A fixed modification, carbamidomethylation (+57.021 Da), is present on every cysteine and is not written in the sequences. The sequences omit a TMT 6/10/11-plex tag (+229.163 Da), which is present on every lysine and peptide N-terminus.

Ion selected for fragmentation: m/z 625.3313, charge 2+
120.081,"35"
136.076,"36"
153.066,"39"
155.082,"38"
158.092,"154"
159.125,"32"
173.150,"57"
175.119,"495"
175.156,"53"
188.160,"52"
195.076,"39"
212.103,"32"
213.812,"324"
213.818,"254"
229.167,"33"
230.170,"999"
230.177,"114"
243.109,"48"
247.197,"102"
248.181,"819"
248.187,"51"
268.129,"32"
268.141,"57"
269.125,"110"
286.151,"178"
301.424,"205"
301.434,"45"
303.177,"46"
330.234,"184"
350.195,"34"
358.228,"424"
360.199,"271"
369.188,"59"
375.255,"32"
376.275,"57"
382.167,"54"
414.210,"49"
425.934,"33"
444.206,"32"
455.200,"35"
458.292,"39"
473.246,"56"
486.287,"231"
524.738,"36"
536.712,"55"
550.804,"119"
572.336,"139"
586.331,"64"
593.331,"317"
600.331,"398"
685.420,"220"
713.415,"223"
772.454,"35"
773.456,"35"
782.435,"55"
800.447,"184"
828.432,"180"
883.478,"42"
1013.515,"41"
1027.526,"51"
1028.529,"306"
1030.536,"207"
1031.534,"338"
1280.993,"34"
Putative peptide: QQNISM(ox)QR
Chance of being right: 99%
Molecular formula: C47[13C]4H89N16[15N]O17S
Mass error: +2.6 ppm
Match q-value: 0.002
Source protein: Pericentriolar material 1 protein (Pcm1, Q9R0L6)
Location: 970-977
Protein's organism: Mus musculus
Measured neutral mass: 1248.648 Da
Order taken from the database: none
Annotated peaks: 158.09 (y1-NH3); 175.12 (y1); 230.17 (cleaved tag); 269.13 (y4++); 286.15 (y2-NH3); 303.18 (y2); 330.23 (a1); 358.23 (b1); 458.29 (a2); 473.25 (y4-CH4SO); 486.29 (b2); 572.34 (a3); 586.33 (y5-CH4SO); 593.33 (parent-CH4SO++); 600.33 (b3); 685.42 (a4); 713.42 (b4); 772.45 (a5); 773.46 (a5 M+1); 782.44 (b5-H2O); 800.45 (b5); 828.43 (y7-CH4SO)

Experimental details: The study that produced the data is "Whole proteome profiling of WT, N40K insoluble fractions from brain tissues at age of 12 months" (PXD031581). Sampled organism(s): Mus musculus. Hippocampus extracted with RIPA; insoluble pellet in 8 M urea/2% SDS, in-gel digestion, TMT labeling, basic pH RP-HPLC into 80 fractions, 2.5 h C18 nanoLC gradient, Q Exactive HF data-dependent MS/MS. Recorded for this sample: run type: fraction series; material: hippocampus; time: 12 months of age; extract: RIPA-insoluble fraction (8 M urea, 2% SDS); tmt mix: wild type and N40K transgenic; fraction: 33. The sample was digested using trypsin. Spectra were acquired by HCD fragmentation; the instrument was Q Exactive HF.